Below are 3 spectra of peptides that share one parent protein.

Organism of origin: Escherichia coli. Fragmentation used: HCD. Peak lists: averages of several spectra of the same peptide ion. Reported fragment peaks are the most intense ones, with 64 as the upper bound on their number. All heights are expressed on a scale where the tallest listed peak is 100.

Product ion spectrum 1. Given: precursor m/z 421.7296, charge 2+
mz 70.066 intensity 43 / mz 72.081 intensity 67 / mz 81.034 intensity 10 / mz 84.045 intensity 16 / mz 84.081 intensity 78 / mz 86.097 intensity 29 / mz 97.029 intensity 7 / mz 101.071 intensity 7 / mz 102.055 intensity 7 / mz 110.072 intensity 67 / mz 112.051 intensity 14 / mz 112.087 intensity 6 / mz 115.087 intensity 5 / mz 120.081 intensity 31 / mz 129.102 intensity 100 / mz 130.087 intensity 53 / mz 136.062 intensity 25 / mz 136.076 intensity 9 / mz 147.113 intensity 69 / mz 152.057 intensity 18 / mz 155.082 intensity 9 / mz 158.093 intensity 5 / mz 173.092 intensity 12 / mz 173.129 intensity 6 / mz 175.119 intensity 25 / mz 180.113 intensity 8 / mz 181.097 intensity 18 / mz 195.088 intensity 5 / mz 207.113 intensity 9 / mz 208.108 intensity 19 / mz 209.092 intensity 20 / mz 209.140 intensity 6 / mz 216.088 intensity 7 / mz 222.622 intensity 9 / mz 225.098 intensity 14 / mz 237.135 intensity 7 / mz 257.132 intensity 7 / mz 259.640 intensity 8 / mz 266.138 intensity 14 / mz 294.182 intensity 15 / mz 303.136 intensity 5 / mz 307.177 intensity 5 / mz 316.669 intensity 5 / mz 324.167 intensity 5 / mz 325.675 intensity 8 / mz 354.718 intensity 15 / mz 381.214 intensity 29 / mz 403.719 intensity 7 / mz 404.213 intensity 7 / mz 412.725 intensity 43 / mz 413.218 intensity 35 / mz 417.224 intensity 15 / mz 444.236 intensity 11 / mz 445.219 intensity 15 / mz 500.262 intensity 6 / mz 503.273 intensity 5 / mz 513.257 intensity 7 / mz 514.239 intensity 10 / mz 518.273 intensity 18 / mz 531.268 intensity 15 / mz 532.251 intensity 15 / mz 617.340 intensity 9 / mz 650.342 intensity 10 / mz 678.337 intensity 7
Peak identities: y1 +K at 147.113 | y2 +F at 294.182 | y3 +S at 381.214 | y4 +H at 518.273 | y4^2 at 259.640 | y5 +V at 617.340 | y1-H2O at 129.102 | y1-NH3 at 130.087 | y4-H2O at 500.262 | b2-H2O at 208.108 | b2-NH3 at 209.092 | b3-H2O at 307.177 | b4-H2O at 444.236 | b4-NH3 at 445.219 | b4-H2O^2 at 222.622 | b5-H2O at 531.268 | b5-NH3 at 532.251 | b5-H2O^2 at 266.138 | b6-H2O at 678.337 | a1 at 101.071 | parent-H2O^2 at 412.725 | parent-NH3^2 at 413.218 | internal VH-CO at 209.140 | internal HS at 225.098 | internal VH at 237.135 | internal VHS at 324.167 | immonium P at 70.066 | immonium V at 72.081 | immonium Q-NH3 at 84.045 | immonium K-NH3 at 84.081 | immonium H at 110.072 | immonium F at 120.081
Candidate: QPVHSFK
Assignment confidence: 99%

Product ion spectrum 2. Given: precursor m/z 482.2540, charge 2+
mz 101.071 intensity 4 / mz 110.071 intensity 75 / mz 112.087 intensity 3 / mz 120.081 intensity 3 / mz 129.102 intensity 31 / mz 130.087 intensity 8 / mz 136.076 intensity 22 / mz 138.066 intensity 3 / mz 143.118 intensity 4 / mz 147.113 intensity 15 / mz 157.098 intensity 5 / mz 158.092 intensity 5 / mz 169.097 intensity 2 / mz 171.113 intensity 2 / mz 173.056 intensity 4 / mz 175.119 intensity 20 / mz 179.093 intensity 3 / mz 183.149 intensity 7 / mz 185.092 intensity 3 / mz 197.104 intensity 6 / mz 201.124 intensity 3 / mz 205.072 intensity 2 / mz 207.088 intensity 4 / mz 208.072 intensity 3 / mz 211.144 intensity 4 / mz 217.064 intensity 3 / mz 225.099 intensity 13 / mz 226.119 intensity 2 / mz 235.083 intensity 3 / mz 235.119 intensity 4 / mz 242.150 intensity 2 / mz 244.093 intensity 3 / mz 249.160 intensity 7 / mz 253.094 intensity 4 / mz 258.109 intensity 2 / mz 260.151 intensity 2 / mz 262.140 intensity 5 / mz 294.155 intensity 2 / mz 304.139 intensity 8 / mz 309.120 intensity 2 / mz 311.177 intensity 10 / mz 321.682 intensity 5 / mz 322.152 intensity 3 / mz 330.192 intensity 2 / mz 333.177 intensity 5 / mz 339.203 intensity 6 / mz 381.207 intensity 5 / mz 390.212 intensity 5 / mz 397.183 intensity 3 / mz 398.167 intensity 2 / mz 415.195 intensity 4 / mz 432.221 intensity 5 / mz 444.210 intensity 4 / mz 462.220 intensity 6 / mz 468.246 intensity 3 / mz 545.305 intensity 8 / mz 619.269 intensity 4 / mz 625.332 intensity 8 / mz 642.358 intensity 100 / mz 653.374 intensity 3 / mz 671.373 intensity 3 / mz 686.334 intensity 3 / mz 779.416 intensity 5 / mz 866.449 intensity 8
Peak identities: y1 +R at 175.119 | y3 +QE at 432.221 | y4 +L at 545.305 | y5 +P at 642.358 | y5^2 at 321.682 | y6 +H at 779.416 | y6^2 at 390.212 | y7 +S at 866.449 | b2 +PS at 185.092 | b3 +H at 322.152 | y1-NH3 at 158.092 | y3-NH3 at 415.195 | y5-NH3 at 625.332 | y6-H2O^2 at 381.207 | b3-H2O at 304.139 | a2 at 157.098 | a3 at 294.155 | internal PL-CO at 183.149 | internal SH-CO at 197.104 | internal SH-H2O at 207.088 | internal PL at 211.144 | internal SH at 225.099 | internal HP at 235.119 | internal LQ at 242.150 | internal QE at 258.109 | internal PLQ at 339.203 | internal PLQE at 468.246 | immonium Q at 101.071 | immonium H at 110.071 | immonium R-NH3 at 112.087
Candidate: PSHPLQER
Assignment confidence: 99%

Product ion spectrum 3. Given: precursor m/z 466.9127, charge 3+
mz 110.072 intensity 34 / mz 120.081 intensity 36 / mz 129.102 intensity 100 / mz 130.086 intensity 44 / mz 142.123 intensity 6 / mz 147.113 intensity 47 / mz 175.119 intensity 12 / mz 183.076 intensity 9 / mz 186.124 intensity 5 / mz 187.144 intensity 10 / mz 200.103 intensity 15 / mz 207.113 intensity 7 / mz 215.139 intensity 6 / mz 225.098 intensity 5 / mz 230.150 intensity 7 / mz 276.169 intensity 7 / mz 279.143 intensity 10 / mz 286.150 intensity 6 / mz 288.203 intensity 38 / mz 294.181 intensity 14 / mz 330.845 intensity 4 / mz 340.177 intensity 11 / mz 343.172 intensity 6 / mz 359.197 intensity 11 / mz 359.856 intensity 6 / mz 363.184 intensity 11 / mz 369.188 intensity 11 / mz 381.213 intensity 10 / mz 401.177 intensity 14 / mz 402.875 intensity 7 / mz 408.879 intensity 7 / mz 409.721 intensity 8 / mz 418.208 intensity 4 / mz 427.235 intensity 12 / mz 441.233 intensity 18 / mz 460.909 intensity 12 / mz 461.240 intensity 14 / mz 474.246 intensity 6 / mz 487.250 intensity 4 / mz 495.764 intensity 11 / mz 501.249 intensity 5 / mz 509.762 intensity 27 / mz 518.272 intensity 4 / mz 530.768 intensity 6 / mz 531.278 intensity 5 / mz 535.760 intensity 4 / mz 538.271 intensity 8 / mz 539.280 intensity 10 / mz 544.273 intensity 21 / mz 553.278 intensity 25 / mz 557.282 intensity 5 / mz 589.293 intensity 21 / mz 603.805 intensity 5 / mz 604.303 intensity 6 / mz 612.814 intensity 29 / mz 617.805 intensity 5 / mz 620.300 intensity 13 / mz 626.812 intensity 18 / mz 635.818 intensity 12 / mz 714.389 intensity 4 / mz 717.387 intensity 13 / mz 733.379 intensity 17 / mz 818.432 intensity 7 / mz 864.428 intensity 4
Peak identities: y1 +K at 147.113 | y2 +F at 294.181 | y3 +S at 381.213 | y4 +H at 518.272 | y6 +PV at 714.389 | b2 +RE at 286.150 | b3 +D at 401.177 | b4 +R at 557.282 | b4^2 at 279.143 | b5^2 +Q at 343.172 | b7^2 +PV at 441.233 | b8^2 +H at 509.762 | b9^2 +S at 553.278 | b10^2 +F at 626.812 | y1-H2O at 129.102 | y1-NH3 at 130.086 | y2-H2O at 276.169 | y4-NH3 at 501.249 | y10-H2O^2 at 612.814 | b7-NH3 at 864.428 | b9-H2O^2 at 544.273 | b10-H2O^2 at 617.805 | parent-H2O^3 at 460.909 | parent-NH3^3 at 461.240 | internal HS at 225.098 | immonium H at 110.072 | immonium F at 120.081
Candidate: REDRQPVHSFK
Assignment confidence: 99%

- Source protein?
  L-threonine dehydratase biosynthetic IlvA (ilvA, P04968).

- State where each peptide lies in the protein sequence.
  REDRQPVHSFK (52-62), QPVHSFK (56-62), PSHPLQER (427-434).

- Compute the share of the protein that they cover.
  19 of its 514 residues (4%).